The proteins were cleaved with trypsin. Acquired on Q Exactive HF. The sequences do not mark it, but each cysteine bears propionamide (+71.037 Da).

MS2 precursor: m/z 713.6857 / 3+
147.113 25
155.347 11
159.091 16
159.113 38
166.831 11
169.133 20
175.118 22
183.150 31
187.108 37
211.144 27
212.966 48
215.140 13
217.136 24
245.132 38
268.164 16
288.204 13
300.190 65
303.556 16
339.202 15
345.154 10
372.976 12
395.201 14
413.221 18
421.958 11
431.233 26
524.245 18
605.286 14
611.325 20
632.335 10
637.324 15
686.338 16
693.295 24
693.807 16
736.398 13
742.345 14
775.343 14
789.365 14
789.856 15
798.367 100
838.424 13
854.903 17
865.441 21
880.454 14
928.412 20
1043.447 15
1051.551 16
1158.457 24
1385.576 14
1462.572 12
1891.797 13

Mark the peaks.
147.113 y1 | 605.286 y5 | 742.345 y6 | 928.412 y8 | 1043.447 y9 | 1158.457 y10 | 1385.576 y13 | 693.295 y13^2 | 798.367 y15^2 | 854.903 y16^2 | 187.108 b2 | 300.190 b3 | 431.233 b4 | 789.365 y15-H2O^2 | 789.856 y15-NH3^2 | 413.221 b4-H2O | 159.113 a2 | 183.150 internal-LP-CO | 211.144 internal-LP | 217.136 internal-IM-CO | 245.132 internal-IM | 268.164 internal-PLG | 339.202 internal-PLGA

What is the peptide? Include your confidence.
SVIMLPLGAVDDGEHSQNEK (secure, 99%)

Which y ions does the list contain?
y1, y5, y6, y8, y9, y10, y13, y15 and y16.

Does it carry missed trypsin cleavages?
No, none.

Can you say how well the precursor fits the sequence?
Calc. m/z 713.6844, error +1.8 ppm.

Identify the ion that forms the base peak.
The peak at m/z 798.367 is the ion y15^2, which here means the last 15 residues (PLGAVDDGEHSQNEK), charge 2+.